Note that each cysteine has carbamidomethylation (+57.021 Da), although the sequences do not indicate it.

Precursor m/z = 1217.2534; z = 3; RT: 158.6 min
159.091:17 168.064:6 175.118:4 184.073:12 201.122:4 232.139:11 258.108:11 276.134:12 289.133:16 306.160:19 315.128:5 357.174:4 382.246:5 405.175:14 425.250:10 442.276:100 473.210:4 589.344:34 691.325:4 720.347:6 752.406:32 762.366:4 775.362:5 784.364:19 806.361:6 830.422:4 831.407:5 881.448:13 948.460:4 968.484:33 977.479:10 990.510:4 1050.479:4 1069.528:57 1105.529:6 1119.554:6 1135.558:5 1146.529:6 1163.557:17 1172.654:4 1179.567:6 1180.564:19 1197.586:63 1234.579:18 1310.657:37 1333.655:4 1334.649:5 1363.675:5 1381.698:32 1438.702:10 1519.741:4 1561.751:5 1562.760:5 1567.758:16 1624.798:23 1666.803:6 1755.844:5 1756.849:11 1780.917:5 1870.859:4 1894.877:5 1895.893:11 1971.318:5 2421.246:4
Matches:
#1 WFN(deam)GGSRPFIFQEVIDMGGEAIQTSEYFPLGR (confidence 60%)
#2 WFNGGSR(cit)PFIFQEVIDMGGEAIQTSEYFPLGR (confidence 35%)
The doubt is over which residue is modified.
Taxon: Salmo salar
Peaks accounted for (best match):
- y1, 175.118
- y2, 232.139
- y4, 442.276
- y5, 589.344
- y6, 752.406
- y7, 881.448
- y8, 968.484
- y9, 1069.528
- y10, 1197.586
- y12, 1381.698
- y15, 1624.798
- y16, 1755.844
- y17, 1870.859
- b7, 806.361
- b9, 1050.479
- b10, 1163.557
- b12, 1438.702
- b13²⁺, 784.364
- b14, 1666.803
- b16, 1894.877
- y4-NH3, 425.250
- y10-H2O, 1179.567
- y10-NH3, 1180.564
- y12-H2O, 1363.675
- b10-NH3, 1146.529
- b13-H2O²⁺, 775.362
- a2, 306.160
- a10, 1135.558
- QE internal, 258.108
- FQ internal, 276.134
- GGEA internal, 315.128
- QEV internal, 357.174
- FQE internal, 405.175
- Imm-W, 159.091
- y16 M+1, 1756.849
- b16 M+1, 1895.893

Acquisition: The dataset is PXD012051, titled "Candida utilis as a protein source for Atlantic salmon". The analysed material came from Salmo salar. Plasma diluted to 40 µg protein, in-solution trypsin digestion, ZipTip C18 cleanup; nanoLC on 50 cm Acclaim PepMap C18 coupled to Q Exactive, DDA top-10 HCD, label-free MS1 quantification with MaxQuant. Sample details: material: blood plasma. Digestion enzyme: trypsin. The instrument used was Q Exactive.